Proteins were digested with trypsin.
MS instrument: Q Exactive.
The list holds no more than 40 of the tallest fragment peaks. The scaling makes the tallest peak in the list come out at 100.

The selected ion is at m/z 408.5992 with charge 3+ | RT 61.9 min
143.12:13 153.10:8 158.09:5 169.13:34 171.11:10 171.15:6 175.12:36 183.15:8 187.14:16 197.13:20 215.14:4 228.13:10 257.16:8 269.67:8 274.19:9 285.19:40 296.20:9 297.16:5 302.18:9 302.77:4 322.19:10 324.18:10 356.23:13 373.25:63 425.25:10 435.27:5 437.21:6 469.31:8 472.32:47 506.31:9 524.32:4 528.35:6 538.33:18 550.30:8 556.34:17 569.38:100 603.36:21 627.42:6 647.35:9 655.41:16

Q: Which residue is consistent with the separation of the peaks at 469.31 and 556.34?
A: The difference is 87.03, which corresponds to serine (S), residue mass 87.03.

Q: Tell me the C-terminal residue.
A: Arginine (R)

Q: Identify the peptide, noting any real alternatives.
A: KLNLSVPVVVR
Match confidence: 0.99

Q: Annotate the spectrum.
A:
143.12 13 none
153.10 8 none
158.09 5 y1-NH3
169.13 34 int. VP-CO
171.11 10 none
171.15 6 none
175.12 36 y1
183.15 8 none
187.14 16 none
197.13 20 int. VP
215.14 4 none
228.13 10 int. LN
257.16 8 y2-NH3
269.67 8 b5-H2O(2+)
274.19 9 y2
285.19 40 y5(2+)
296.20 9 int. VPV
297.16 5 none
302.18 9 none
302.77 4 none
322.19 10 none
324.18 10 none
356.23 13 b3
373.25 63 y3
425.25 10 none
435.27 5 none
437.21 6 none
469.31 8 b4
472.32 47 y4
506.31 9 none
524.32 4 none
528.35 6 a5
538.33 18 b5-H2O
550.30 8 none
556.34 17 b5
569.38 100 y5
603.36 21 none
627.42 6 a6
647.35 9 none
655.41 16 b6

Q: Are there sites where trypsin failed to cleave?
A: 1: after K1.

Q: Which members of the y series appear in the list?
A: y1, y2, y3, y4 and y5.

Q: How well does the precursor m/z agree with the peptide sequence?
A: The computed m/z is 408.5993; the error is therefore -0.3 ppm.

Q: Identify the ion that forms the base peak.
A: mz=569.38; ion=y5; description=the last 5 residues (PVVVR), charge 1+